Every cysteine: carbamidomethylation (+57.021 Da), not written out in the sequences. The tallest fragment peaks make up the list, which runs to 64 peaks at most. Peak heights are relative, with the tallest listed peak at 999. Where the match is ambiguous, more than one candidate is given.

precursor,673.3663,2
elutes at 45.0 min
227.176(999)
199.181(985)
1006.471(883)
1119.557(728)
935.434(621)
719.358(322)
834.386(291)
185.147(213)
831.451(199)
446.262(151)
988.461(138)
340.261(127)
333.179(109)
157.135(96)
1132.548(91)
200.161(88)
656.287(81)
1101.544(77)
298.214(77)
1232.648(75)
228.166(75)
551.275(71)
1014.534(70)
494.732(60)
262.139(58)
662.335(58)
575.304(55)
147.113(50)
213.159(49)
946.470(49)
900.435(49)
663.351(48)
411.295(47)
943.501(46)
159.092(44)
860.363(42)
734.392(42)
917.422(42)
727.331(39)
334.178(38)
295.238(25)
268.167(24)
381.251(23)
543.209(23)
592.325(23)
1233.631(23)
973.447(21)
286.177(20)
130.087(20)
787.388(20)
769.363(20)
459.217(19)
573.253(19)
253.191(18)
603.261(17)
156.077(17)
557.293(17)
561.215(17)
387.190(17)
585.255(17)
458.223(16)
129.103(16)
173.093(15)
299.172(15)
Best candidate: ILIATDGSELADK
Certainty: 99%
Modified residues: none
Chemical formula: C58H100N14O22
Calculated monoisotopic mass: 1344.7137 Da
Precursor error: +3.3 ppm
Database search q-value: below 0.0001
Protein: Universal stress protein (BruAb1_1942, Q57AT6)
Neutral mass: 1344.718 Da
Order not fixed by the main ion series: none
Marked peaks: 147.113 = y1 | 262.139 = y2 | 333.179 = y3 | 446.262 = y4 | 575.304 = y5 | 662.335 = y6 | 719.358 = y7 | 834.386 = y8 | 935.434 = y9 | 1006.471 = y10 | 1119.557 = y11 | 1232.648 = y12 | 227.176 = b2 | 340.261 = b3 | 411.295 = b4 | 129.103 = y1-H2O | 130.087 = y1-NH3 | 557.293 = y5-H2O | 917.422 = y9-H2O | 459.217 = y9-H2O++ | 988.461 = y10-H2O | 494.732 = y10-H2O++ | 1101.544 = y11-H2O | 551.275 = y11-H2O++ | 199.181 = a2 | 173.093 = internal-AT | 268.167 = internal-IAT-H2O | 286.177 = internal-IAT | 298.214 = internal-LIA | 387.190 = internal-GSEL

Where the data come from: organism=Brucella abortus. Experimental condition: strain: 104-M; material: cells. Cleaved with trypsin. Tandem mass spectra were obtained on Q Exactive.